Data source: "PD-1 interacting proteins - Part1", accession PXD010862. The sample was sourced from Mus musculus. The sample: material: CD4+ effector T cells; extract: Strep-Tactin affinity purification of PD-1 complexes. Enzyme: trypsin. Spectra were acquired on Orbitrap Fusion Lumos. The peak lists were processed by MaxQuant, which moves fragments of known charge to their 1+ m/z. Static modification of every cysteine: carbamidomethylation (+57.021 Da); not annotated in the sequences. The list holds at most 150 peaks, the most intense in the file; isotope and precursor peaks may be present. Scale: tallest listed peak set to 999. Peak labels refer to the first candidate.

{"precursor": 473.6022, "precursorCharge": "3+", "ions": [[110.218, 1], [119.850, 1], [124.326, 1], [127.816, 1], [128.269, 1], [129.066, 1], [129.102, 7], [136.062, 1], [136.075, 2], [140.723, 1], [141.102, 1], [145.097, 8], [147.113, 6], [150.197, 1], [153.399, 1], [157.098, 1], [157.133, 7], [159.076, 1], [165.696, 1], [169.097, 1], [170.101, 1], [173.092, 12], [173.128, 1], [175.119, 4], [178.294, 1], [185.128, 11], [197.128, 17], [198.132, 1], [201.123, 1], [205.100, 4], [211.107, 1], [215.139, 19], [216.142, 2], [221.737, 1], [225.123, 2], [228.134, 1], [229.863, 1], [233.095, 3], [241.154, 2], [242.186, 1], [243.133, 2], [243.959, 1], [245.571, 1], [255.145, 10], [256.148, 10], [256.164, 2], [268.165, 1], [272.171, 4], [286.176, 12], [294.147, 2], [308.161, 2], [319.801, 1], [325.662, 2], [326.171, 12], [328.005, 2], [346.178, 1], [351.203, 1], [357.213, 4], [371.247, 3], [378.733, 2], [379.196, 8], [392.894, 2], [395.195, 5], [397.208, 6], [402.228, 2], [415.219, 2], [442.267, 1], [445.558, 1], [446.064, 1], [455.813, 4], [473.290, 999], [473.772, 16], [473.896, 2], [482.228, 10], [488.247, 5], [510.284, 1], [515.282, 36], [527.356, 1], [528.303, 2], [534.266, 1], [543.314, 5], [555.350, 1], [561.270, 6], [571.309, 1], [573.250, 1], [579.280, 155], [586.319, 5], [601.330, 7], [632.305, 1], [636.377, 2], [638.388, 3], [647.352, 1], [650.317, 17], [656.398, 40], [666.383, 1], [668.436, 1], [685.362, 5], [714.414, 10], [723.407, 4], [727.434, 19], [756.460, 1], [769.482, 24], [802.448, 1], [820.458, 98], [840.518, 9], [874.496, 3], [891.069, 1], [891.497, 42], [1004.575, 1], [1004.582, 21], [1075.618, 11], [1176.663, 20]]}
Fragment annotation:
129.102: y1-H2O
147.113: y1
215.139: a2
216.142: a2 iso1
225.123: b2-H2O
242.186: y2-H2O
243.133: b2
256.164: internal-ALA
268.165: y4++
286.176: internal-ITA
326.171: b3-H2O
357.213: internal-TALA
392.894: y11+++
397.208: b4-H2O
415.219: b4
528.303: b5
561.270: internal-PSTM(+15.99)K
636.377: y5
723.407: y6
756.460: y7-CH4SO
802.448: y7-H2O
820.458: y7
891.497: y8
1004.582: y9
1075.618: y10
1176.663: y11
Putative peptide: EITALAPSTM(+15.99)KIK
Chance of being right: 99%
Other contenders: nothing close
Chemical formula: C62H111N15O20S
Explained intensity: 16%
Backbone bonds with an ion: 9 of 12
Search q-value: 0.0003